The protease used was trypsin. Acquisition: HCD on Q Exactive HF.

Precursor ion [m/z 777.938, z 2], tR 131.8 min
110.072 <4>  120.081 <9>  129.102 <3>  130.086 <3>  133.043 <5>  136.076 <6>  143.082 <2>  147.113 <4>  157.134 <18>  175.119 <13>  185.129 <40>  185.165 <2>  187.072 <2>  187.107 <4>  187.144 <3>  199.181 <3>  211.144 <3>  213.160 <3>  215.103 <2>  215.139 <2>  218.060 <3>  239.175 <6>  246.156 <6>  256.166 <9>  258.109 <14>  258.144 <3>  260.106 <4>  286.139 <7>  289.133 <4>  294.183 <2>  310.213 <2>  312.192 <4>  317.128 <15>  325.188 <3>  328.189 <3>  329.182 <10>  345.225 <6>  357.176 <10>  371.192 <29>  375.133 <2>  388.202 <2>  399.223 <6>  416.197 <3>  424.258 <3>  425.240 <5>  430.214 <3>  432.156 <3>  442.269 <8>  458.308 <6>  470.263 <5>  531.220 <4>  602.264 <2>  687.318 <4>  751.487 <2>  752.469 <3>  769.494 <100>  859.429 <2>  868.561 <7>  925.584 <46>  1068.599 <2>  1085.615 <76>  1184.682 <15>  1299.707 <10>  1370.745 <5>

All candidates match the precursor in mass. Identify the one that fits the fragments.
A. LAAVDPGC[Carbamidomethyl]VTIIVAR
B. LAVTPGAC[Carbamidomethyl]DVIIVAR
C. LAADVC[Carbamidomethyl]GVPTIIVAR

C

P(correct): 99%
Fragment matches: y1 (175.119) | y2 (246.156) | y3 (345.225) | y4 (458.308) | y7 (769.494) | y8 (868.561) | y9 (925.584) | y10 (1085.615) | y11 (1184.682) | y12 (1299.707) | y13 (1370.745) | b2 (185.129) | b3 (256.166) | b4 (371.192) | b5 (470.263) | b7 (687.318) | y7-H2O (751.487) | y7-NH3 (752.469) | a2 (157.134) | a5 (442.269) | internal-AA (143.082) | internal-IV-CO (185.165) | internal-AD (187.072) | internal-DV-CO (187.107) | internal-TI-CO (187.144) | internal-IV (213.160) | internal-DV (215.103) | internal-TI (215.139) | internal-C[Carbamidomethyl]G (218.060) | internal-AAD (258.109) | internal-VC[Carbamidomethyl] (260.106) | internal-ADV (286.139) | internal-PTI-H2O (294.183) | internal-PTI (312.192) | internal-VC[Carbamidomethyl]G (317.128) | internal-AADV (357.176) | internal-DVC[Carbamidomethyl] (375.133) | internal-VC[Carbamidomethyl]GV (416.197) | internal-DVC[Carbamidomethyl]G (432.156) | imm. C(cam) (133.043)